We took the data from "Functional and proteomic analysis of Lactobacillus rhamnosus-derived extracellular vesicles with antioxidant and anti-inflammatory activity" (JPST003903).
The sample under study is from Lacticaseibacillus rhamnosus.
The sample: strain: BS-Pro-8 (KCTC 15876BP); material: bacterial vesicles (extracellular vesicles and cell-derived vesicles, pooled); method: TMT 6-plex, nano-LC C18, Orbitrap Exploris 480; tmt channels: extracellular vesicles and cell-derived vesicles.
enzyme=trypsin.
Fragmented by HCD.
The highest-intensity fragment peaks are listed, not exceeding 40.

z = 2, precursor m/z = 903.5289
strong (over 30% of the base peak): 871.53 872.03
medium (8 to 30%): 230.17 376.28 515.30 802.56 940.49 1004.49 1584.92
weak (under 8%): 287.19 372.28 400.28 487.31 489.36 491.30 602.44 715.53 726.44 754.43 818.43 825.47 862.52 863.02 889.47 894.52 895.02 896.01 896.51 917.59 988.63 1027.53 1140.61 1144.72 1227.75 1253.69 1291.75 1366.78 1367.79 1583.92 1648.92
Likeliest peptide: (+229.16)-GIDM(+15.99)GVAN(+0.98)SILIK(+229.16) - confident
Chemical formula: C74[13C]8H142N16[15N]2O24S
Explained intensity: 92%
Cleavages seen: 11 of 12
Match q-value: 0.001
Protein match: Enolase (eno, A0A171JAF8)
Residues: 329-341
Measured neutral mass: 1805.043 Da
Peak annotations:
230.17 → whole tag
287.19 → b(1)+
372.28 → a(2)+
376.28 → y(1)+
400.28 → b(2)+
487.31 → a(3)+
489.36 → y(2)+
515.30 → b(3)+
602.44 → y(3)+
715.53 → y(4)+
754.43 → b(6)-CH4SO+
802.56 → y(5)+
818.43 → b(6)+
825.47 → b(7)-CH4SO+
871.53 → p-CH4SO++
872.03 → p-CH4SO++ iso1
889.47 → b(7)+
894.52 → p-H2O++
895.02 → p-NH3++
917.59 → y(6)+
940.49 → b(8)-CH4SO+
988.63 → y(7)+
1004.49 → b(8)+
1027.53 → b(9)-CH4SO+
1140.61 → b(10)-CH4SO+
1144.72 → y(9)+
1227.75 → y(10)-CH4SO+
1253.69 → b(11)-CH4SO+
1291.75 → y(10)+
1366.78 → b(12)-CH4SO+
1367.79 → b(12)-CH4SO+ iso1